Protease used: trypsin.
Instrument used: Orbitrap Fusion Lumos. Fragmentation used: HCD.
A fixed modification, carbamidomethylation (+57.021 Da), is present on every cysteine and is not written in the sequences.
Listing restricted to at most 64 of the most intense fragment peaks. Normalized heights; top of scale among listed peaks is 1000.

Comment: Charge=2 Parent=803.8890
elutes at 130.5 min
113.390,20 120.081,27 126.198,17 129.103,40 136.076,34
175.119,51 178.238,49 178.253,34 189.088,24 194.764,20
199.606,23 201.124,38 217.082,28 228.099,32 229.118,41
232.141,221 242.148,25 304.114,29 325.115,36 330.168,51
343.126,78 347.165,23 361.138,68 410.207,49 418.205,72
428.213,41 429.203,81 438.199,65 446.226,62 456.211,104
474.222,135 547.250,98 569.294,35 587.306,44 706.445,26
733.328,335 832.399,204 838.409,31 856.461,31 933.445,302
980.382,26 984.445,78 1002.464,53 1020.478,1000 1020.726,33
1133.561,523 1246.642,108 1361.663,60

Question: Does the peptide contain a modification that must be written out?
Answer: No, nothing to report.

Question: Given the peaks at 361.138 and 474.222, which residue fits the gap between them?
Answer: The residue matching the gap of 113.084 is leucine or isoleucine (L/I), residue mass 113.084.

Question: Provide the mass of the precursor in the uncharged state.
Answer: Subtract 1.00728 from the m/z and multiply the result by 2: 1605.763 Da.

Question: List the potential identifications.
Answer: {"GSTDLLSTVWEADGR": 0.99}

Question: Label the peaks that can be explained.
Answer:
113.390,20[?] 120.081,27[?] 126.198,17[?] 129.103,40[?] 136.076,34[?]
175.119,51[y(1)] 178.238,49[?] 178.253,34[?] 189.088,24[int. ST] 194.764,20[?]
199.606,23[?] 201.124,38[int. LS] 217.082,28[int. TD] 228.099,32[b(3)-H2O] 229.118,41[int. DL]
232.141,221[y(2)] 242.148,25[?] 304.114,29[int. STD] 325.115,36[?] 330.168,51[int. TDL]
343.126,78[b(4)-H2O] 347.165,23[y(3)] 361.138,68[b(4)] 410.207,49[?] 418.205,72[y(4)]
428.213,41[?] 429.203,81[?] 438.199,65[?] 446.226,62[a(5)] 456.211,104[b(5)-H2O]
474.222,135[b(5)] 547.250,98[y(5)] 569.294,35[b(6)-H2O] 587.306,44[b(6)] 706.445,26[?]
733.328,335[y(6)] 832.399,204[y(7)] 838.409,31[?] 856.461,31[?] 933.445,302[y(8)]
980.382,26[?] 984.445,78[?] 1002.464,53[y(9)-H2O] 1020.478,1000[y(9)] 1020.726,33[?]
1133.561,523[y(10)] 1246.642,108[y(11)] 1361.663,60[y(12)]

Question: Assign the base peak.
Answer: It is y(9) at m/z 1020.478: the last 9 residues (STVWEADGR), charge 1+.